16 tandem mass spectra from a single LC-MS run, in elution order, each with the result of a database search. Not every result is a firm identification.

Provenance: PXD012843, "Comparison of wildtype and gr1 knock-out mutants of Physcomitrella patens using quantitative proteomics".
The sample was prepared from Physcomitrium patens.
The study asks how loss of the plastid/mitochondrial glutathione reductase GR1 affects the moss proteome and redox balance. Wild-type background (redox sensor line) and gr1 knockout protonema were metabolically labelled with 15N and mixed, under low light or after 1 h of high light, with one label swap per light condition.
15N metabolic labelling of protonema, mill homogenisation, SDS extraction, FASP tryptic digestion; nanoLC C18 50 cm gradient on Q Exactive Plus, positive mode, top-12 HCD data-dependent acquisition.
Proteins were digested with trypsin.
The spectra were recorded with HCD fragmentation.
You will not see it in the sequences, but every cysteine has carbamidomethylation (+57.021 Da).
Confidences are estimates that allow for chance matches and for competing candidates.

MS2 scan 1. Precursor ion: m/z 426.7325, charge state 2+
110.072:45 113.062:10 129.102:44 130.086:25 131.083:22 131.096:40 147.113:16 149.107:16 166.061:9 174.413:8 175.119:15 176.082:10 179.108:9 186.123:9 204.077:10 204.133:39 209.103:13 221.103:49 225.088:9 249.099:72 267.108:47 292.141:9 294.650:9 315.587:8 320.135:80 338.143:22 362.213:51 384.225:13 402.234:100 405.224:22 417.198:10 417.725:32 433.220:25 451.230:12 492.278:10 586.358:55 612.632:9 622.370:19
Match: EHALPTGK (prob. 99%)
Modified residues: none
Error: +0.4 ppm
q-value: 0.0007
Precursor neutral mass: 851.450 Da
Ions assigned:
110.072 45 immonium H
113.062 10 n/a
129.102 44 y1-H2O
130.086 25 y1-NH3
131.083 22 n/a
131.096 40 n/a
147.113 16 y1
149.107 16 n/a
166.061 9 n/a
174.413 8 n/a
175.119 15 n/a
176.082 10 n/a
179.108 9 n/a
186.123 9 y2-H2O
204.077 10 n/a
204.133 39 y2
209.103 13 int HA
221.103 49 n/a
225.088 9 n/a
249.099 72 b2-H2O
267.108 47 b2
292.141 9 n/a
294.650 9 n/a
315.587 8 n/a
320.135 80 b3-H2O
338.143 22 b3
362.213 51 y7^2+
384.225 13 y4-H2O
402.234 100 y4
405.224 22 n/a
417.198 10 n/a
417.725 32 precursor-H2O^2+
433.220 25 b4-H2O
451.230 12 b4
492.278 10 n/a
586.358 55 y6
612.632 9 n/a
622.370 19 n/a

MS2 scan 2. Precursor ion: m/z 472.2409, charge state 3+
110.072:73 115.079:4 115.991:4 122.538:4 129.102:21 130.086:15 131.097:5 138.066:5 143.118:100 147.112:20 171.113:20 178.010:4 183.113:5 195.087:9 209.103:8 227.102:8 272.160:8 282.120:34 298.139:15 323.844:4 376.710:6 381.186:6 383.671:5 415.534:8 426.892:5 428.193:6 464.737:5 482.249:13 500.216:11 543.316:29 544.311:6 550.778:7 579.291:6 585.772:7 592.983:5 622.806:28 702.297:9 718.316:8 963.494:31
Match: AVSGHPDAHPEAVK (prob. 90%)
Modified residues: none
Error: +0.6 ppm
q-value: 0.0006
Precursor neutral mass: 1413.701 Da
Ions assigned:
110.072 73 immonium H
115.079 4 y2-NH3^2+
115.991 4 n/a
122.538 4 n/a
129.102 21 y1-H2O
130.086 15 y1-NH3
131.097 5 n/a
138.066 5 n/a
143.118 100 a2
147.112 20 y1
171.113 20 b2
178.010 4 n/a
183.113 5 n/a
195.087 9 int GH
209.103 8 int AH
227.102 8 int PE
272.160 8 y5^2+
282.120 34 int SGH
298.139 15 int PEA
323.844 4 n/a
376.710 6 n/a
381.186 6 int VSGH
383.671 5 n/a
415.534 8 n/a
426.892 5 n/a
428.193 6 n/a
464.737 5 n/a
482.249 13 y9^2+
500.216 11 n/a
543.316 29 y5
544.311 6 n/a
550.778 7 y10^2+
579.291 6 y11^2+
585.772 7 n/a
592.983 5 n/a
622.806 28 y12^2+
702.297 9 n/a
718.316 8 n/a
963.494 31 y9

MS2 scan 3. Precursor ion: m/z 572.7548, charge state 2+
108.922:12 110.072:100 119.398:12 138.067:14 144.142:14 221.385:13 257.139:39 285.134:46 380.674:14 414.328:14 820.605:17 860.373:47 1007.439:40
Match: HFSDEEQPR (prob. 90%)
Modified residues: none
Error: +0.5 ppm
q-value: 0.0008
Precursor neutral mass: 1143.495 Da
Ions assigned:
108.922 12 n/a
110.072 100 immonium H
119.398 12 n/a
138.067 14 n/a
144.142 14 n/a
221.385 13 n/a
257.139 39 a2
285.134 46 b2
380.674 14 n/a
414.328 14 n/a
820.605 17 n/a
860.373 47 y7
1007.439 40 y8

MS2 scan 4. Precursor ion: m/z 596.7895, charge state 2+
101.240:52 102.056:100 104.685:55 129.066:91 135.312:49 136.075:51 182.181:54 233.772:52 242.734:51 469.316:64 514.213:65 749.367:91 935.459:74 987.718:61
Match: AGESVDEASISK (prob. 90%)
Modified residues: none
Error: +2.1 ppm
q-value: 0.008
Precursor neutral mass: 1191.564 Da
Ions assigned:
101.240 52 n/a
102.056 100 immonium E
104.685 55 n/a
129.066 91 b2
135.312 49 n/a
136.075 51 n/a
182.181 54 n/a
233.772 52 n/a
242.734 51 n/a
469.316 64 n/a
514.213 65 n/a
749.367 91 y7
935.459 74 y9
987.718 61 n/a

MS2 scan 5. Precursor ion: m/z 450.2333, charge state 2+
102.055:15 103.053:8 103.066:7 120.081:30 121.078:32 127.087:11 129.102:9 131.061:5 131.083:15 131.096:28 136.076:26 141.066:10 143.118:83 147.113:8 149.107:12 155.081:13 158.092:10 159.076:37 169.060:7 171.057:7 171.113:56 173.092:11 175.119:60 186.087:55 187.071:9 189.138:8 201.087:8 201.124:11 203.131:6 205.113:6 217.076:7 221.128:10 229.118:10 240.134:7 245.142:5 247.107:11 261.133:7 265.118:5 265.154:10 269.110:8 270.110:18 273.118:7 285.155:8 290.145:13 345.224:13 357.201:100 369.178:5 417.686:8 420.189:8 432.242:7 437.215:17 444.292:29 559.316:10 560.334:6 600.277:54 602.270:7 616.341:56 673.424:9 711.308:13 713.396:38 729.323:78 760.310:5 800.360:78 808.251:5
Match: DAPGDVGLR (prob. 99%)
Modified residues: none
Error: +1.3 ppm
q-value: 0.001
Precursor neutral mass: 898.452 Da
Ions assigned:
102.055 15 n/a
103.053 8 n/a
103.066 7 n/a
120.081 30 n/a
121.078 32 n/a
127.087 11 n/a
129.102 9 n/a
131.061 5 n/a
131.083 15 n/a
131.096 28 n/a
136.076 26 n/a
141.066 10 n/a
143.118 83 n/a
147.113 8 n/a
149.107 12 n/a
155.081 13 n/a
158.092 10 y1-NH3
159.076 37 a2
169.060 7 b2-H2O
171.057 7 n/a
171.113 56 n/a
173.092 11 n/a
175.119 60 y1
186.087 55 n/a
187.071 9 b2
189.138 8 n/a
201.087 8 n/a
201.124 11 n/a
203.131 6 n/a
205.113 6 n/a
217.076 7 n/a
221.128 10 n/a
229.118 10 n/a
240.134 7 n/a
245.142 5 n/a
247.107 11 n/a
261.133 7 n/a
265.118 5 n/a
265.154 10 n/a
269.110 8 n/a
270.110 18 int PGD
273.118 7 n/a
285.155 8 n/a
290.145 13 n/a
345.224 13 y3
357.201 100 y7^2+
369.178 5 int PGDV
417.686 8 n/a
420.189 8 n/a
432.242 7 n/a
437.215 17 n/a
444.292 29 y4
559.316 10 y5
560.334 6 n/a
600.277 54 n/a
602.270 7 n/a
616.341 56 y6
673.424 9 n/a
711.308 13 n/a
713.396 38 y7
729.323 78 n/a
760.310 5 n/a
800.360 78 n/a
808.251 5 n/a
Looks chimeric with: VAEYFDR [z=2] - b2 at 171.113 | y2 at 290.145 | y3 at 437.215 | y4 at 600.277 | y5 at 729.323 | y6 at 800.360

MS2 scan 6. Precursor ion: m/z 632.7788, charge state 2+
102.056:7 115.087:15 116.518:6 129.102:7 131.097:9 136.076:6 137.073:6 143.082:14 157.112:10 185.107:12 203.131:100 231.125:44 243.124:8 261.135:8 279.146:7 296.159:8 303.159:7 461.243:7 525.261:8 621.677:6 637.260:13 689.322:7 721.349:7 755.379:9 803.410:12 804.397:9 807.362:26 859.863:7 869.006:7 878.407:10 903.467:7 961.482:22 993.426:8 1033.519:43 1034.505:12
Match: AAEDAGLMDESR (prob. 90%)
Modified residues: none
Error: +2.3 ppm
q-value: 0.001
Precursor neutral mass: 1263.543 Da
Ions assigned:
102.056 7 immonium E
115.087 15 a2
116.518 6 n/a
129.102 7 n/a
131.097 9 n/a
136.076 6 n/a
137.073 6 n/a
143.082 14 b2
157.112 10 n/a
185.107 12 n/a
203.131 100 n/a
231.125 44 n/a
243.124 8 n/a
261.135 8 n/a
279.146 7 n/a
296.159 8 n/a
303.159 7 n/a
461.243 7 n/a
525.261 8 n/a
621.677 6 n/a
637.260 13 y5
689.322 7 n/a
721.349 7 n/a
755.379 9 n/a
803.410 12 n/a
804.397 9 n/a
807.362 26 y7
859.863 7 n/a
869.006 7 n/a
878.407 10 y8
903.467 7 n/a
961.482 22 n/a
993.426 8 y9
1033.519 43 n/a
1034.505 12 n/a

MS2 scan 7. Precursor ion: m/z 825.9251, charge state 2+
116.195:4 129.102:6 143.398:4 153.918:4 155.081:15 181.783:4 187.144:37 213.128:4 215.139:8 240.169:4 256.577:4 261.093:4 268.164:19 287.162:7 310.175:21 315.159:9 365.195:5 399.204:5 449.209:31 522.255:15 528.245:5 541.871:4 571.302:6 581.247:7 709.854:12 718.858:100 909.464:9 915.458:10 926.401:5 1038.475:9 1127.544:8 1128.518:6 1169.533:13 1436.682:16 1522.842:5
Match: TIPGLMEGTTKPDYK (prob. 90%)
Modified residues: none
Error: +1.3 ppm
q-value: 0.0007
Precursor neutral mass: 1649.836 Da
Ions assigned:
116.195 4 n/a
129.102 6 y1-H2O
143.398 4 n/a
153.918 4 n/a
155.081 15 int PG
181.783 4 n/a
187.144 37 a2
213.128 4 n/a
215.139 8 b2
240.169 4 n/a
256.577 4 n/a
261.093 4 n/a
268.164 19 int IPG
287.162 7 n/a
310.175 21 y2
315.159 9 n/a
365.195 5 n/a
399.204 5 int PGLM
449.209 31 n/a
522.255 15 y4
528.245 5 int PGLME
541.871 4 n/a
571.302 6 n/a
581.247 7 n/a
709.854 12 y13-H2O^2+
718.858 100 y13^2+
909.464 9 y8
915.458 10 n/a
926.401 5 n/a
1038.475 9 n/a
1127.544 8 n/a
1128.518 6 n/a
1169.533 13 y10
1436.682 16 y13
1522.842 5 n/a

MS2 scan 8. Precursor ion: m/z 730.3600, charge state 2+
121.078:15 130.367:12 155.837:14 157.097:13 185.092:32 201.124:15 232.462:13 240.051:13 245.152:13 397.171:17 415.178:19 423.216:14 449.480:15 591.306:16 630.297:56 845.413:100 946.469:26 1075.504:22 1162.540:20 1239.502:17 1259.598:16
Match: LSPSETPEMLAER (prob. 90%)
Modified residues: none
Error: +2.1 ppm
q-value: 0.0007
Precursor neutral mass: 1458.705 Da
Ions assigned:
121.078 15 n/a
130.367 12 n/a
155.837 14 n/a
157.097 13 int SP-CO
185.092 32 int SP
201.124 15 b2
232.462 13 n/a
240.051 13 n/a
245.152 13 n/a
397.171 17 n/a
415.178 19 n/a
423.216 14 y7^2+
449.480 15 n/a
591.306 16 n/a
630.297 56 y11^2+
845.413 100 y7
946.469 26 y8
1075.504 22 y9
1162.540 20 y10
1239.502 17 n/a
1259.598 16 y11

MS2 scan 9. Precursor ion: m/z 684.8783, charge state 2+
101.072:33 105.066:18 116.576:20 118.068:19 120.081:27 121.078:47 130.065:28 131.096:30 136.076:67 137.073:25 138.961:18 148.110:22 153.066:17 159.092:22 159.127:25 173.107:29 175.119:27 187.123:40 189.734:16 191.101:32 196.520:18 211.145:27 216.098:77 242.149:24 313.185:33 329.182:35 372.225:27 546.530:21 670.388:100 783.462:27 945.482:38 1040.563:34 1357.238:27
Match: SQLEQIPGLVER (prob. 90%)
Modified residues: none
Error: +0.9 ppm
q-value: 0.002
Precursor neutral mass: 1367.742 Da
Ions assigned:
101.072 33 immonium Q
105.066 18 n/a
116.576 20 n/a
118.068 19 n/a
120.081 27 n/a
121.078 47 n/a
130.065 28 n/a
131.096 30 n/a
136.076 67 n/a
137.073 25 n/a
138.961 18 n/a
148.110 22 n/a
153.066 17 n/a
159.092 22 n/a
159.127 25 n/a
173.107 29 n/a
175.119 27 y1
187.123 40 n/a
189.734 16 n/a
191.101 32 n/a
196.520 18 n/a
211.145 27 n/a
216.098 77 b2
242.149 24 n/a
313.185 33 n/a
329.182 35 b3
372.225 27 n/a
546.530 21 n/a
670.388 100 y6
783.462 27 n/a
945.482 38 n/a
1040.563 34 n/a
1357.238 27 n/a

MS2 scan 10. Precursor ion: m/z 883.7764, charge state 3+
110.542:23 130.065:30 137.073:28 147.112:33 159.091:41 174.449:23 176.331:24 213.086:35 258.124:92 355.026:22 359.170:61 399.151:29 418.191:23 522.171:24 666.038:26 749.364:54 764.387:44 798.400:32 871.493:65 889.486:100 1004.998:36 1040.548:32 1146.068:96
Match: WATPDADDPSPVVAIQDPEKEQIK (prob. 60%)
Precursor neutral mass: 2648.307 Da
Ions assigned:
110.542 23 n/a
130.065 30 n/a
137.073 28 n/a
147.112 33 y1
159.091 41 immonium W
174.449 23 n/a
176.331 24 n/a
213.086 35 int PD
258.124 92 b2
355.026 22 n/a
359.170 61 b3
399.151 29 int PDAD
418.191 23 n/a
522.171 24 n/a
666.038 26 n/a
749.364 54 n/a
764.387 44 y21^3+
798.400 32 n/a
871.493 65 y7
889.486 100 y16^2+
1004.998 36 n/a
1040.548 32 n/a
1146.068 96 y21^2+

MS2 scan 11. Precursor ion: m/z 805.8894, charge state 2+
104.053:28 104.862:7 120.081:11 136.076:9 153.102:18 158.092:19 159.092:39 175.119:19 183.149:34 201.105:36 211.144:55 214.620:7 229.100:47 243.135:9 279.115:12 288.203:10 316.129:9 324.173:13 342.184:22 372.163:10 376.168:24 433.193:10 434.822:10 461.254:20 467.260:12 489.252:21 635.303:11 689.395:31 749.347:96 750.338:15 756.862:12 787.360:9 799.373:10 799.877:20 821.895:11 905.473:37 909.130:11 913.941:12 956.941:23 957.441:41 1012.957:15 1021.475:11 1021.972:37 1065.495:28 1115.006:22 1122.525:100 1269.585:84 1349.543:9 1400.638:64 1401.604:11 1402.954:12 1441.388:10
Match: LPMFGCTDSSQVLR (prob. 99%)
Modified residues: only the fixed ones
Error: +3.1 ppm
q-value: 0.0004
Precursor neutral mass: 1609.764 Da
Ions assigned:
104.053 28 immonium M
104.862 7 n/a
120.081 11 immonium F
136.076 9 n/a
153.102 18 n/a
158.092 19 y1-NH3
159.092 39 n/a
175.119 19 y1
183.149 34 a2
201.105 36 int PM-CO
211.144 55 b2
214.620 7 n/a
229.100 47 int PM
243.135 9 n/a
279.115 12 int MF
288.203 10 y2
316.129 9 n/a
324.173 13 b3-H2O
342.184 22 b3
372.163 10 n/a
376.168 24 int PMF
433.193 10 int PMFG
434.822 10 n/a
461.254 20 n/a
467.260 12 n/a
489.252 21 b4
635.303 11 y11^2+
689.395 31 y6
749.347 96 y13^2+
750.338 15 n/a
756.862 12 n/a
787.360 9 n/a
799.373 10 n/a
799.877 20 n/a
821.895 11 n/a
905.473 37 y8
909.130 11 n/a
913.941 12 n/a
956.941 23 n/a
957.441 41 n/a
1012.957 15 n/a
1021.475 11 n/a
1021.972 37 n/a
1065.495 28 y9
1115.006 22 n/a
1122.525 100 y10
1269.585 84 y11
1349.543 9 n/a
1400.638 64 y12
1401.604 11 n/a
1402.954 12 n/a
1441.388 10 n/a

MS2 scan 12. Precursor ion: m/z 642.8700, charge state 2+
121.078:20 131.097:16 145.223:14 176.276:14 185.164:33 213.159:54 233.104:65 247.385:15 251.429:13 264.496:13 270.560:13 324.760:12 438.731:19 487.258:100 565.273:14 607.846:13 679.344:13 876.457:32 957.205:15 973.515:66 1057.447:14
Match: VIVPPTLGFGER (prob. 90%)
Modified residues: none
Error: +1.3 ppm
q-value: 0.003
Precursor neutral mass: 1283.725 Da
Ions assigned:
121.078 20 n/a
131.097 16 n/a
145.223 14 n/a
176.276 14 n/a
185.164 33 a2
213.159 54 b2
233.104 65 n/a
247.385 15 n/a
251.429 13 n/a
264.496 13 n/a
270.560 13 n/a
324.760 12 n/a
438.731 19 y8^2+
487.258 100 y9^2+
565.273 14 y5
607.846 13 n/a
679.344 13 n/a
876.457 32 y8
957.205 15 n/a
973.515 66 y9
1057.447 14 n/a

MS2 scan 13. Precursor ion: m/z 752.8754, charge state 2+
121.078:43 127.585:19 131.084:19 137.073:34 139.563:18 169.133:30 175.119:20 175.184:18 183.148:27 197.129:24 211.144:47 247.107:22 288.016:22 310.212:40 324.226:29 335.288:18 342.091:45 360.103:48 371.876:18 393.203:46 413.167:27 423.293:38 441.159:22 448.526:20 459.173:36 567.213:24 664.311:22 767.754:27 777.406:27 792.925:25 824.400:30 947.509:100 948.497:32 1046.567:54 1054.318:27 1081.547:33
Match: EDDVVGLLSTDDVK (prob. 90%)
Modified residues: none
Error: +3.9 ppm
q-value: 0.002
Precursor neutral mass: 1503.736 Da
Ions assigned:
121.078 43 n/a
127.585 19 n/a
131.084 19 n/a
137.073 34 n/a
139.563 18 n/a
169.133 30 n/a
175.119 20 n/a
175.184 18 n/a
183.148 27 n/a
197.129 24 n/a
211.144 47 n/a
247.107 22 n/a
288.016 22 n/a
310.212 40 n/a
324.226 29 n/a
335.288 18 n/a
342.091 45 b3-H2O
360.103 48 b3
371.876 18 n/a
393.203 46 n/a
413.167 27 n/a
423.293 38 n/a
441.159 22 b4-H2O
448.526 20 n/a
459.173 36 b4
567.213 24 n/a
664.311 22 y6
767.754 27 n/a
777.406 27 y7
792.925 25 n/a
824.400 30 n/a
947.509 100 y9
948.497 32 n/a
1046.567 54 y10
1054.318 27 n/a
1081.547 33 n/a

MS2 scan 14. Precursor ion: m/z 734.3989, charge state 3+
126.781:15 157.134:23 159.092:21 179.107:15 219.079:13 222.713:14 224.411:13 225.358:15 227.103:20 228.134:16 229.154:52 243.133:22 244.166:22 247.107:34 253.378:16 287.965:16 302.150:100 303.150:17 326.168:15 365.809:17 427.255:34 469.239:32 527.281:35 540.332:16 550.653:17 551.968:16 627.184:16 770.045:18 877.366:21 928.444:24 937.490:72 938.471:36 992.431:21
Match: ALLELPEVQASLPANQPDAPK (prob. 90%)
Modified residues: none
Error: +0.4 ppm
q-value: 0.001
Precursor neutral mass: 2200.175 Da
Ions assigned:
126.781 15 n/a
157.134 23 a2
159.092 21 n/a
179.107 15 n/a
219.079 13 n/a
222.713 14 n/a
224.411 13 n/a
225.358 15 n/a
227.103 20 n/a
228.134 16 n/a
229.154 52 n/a
243.133 22 n/a
244.166 22 y2
247.107 34 n/a
253.378 16 n/a
287.965 16 n/a
302.150 100 n/a
303.150 17 n/a
326.168 15 n/a
365.809 17 n/a
427.255 34 b4
469.239 32 y9^2+
527.281 35 y5
540.332 16 b5
550.653 17 n/a
551.968 16 n/a
627.184 16 n/a
770.045 18 n/a
877.366 21 n/a
928.444 24 n/a
937.490 72 n/a
938.471 36 n/a
992.431 21 n/a

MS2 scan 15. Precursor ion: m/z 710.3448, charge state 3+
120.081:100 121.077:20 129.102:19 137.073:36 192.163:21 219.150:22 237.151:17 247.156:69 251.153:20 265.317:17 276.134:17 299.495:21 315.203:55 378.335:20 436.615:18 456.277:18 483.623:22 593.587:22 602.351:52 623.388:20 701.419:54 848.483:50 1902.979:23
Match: FEDNFDATNNLFVSVTPAK (prob. 60%)
Precursor neutral mass: 2128.013 Da
Ions assigned:
120.081 100 immonium F
121.077 20 n/a
129.102 19 y1-H2O
137.073 36 n/a
192.163 21 n/a
219.150 22 n/a
237.151 17 n/a
247.156 69 n/a
251.153 20 n/a
265.317 17 n/a
276.134 17 n/a
299.495 21 n/a
315.203 55 y3
378.335 20 n/a
436.615 18 n/a
456.277 18 n/a
483.623 22 n/a
593.587 22 n/a
602.351 52 y6
623.388 20 n/a
701.419 54 y7
848.483 50 y8
1902.979 23 n/a

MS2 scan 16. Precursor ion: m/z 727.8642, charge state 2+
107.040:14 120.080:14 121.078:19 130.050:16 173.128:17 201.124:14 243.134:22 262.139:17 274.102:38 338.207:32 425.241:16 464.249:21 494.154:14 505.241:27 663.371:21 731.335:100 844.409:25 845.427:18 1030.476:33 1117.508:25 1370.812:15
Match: [-17.0265]-QLISGELPEGWDK (prob. 99%)
Modified residues: cyclisation to pyroglutamate on the N-terminus
Error: +3.4 ppm
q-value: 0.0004
Precursor neutral mass: 1453.714 Da
Ions assigned:
107.040 14 n/a
120.080 14 n/a
121.078 19 n/a
130.050 16 n/a
173.128 17 int IS-CO
201.124 14 int IS
243.134 22 int EL
262.139 17 y2
274.102 38 int SGE
338.207 32 b3
425.241 16 b4
464.249 21 b5-H2O
494.154 14 n/a
505.241 27 y4
663.371 21 n/a
731.335 100 y6
844.409 25 y7
845.427 18 n/a
1030.476 33 y9
1117.508 25 y10
1370.812 15 n/a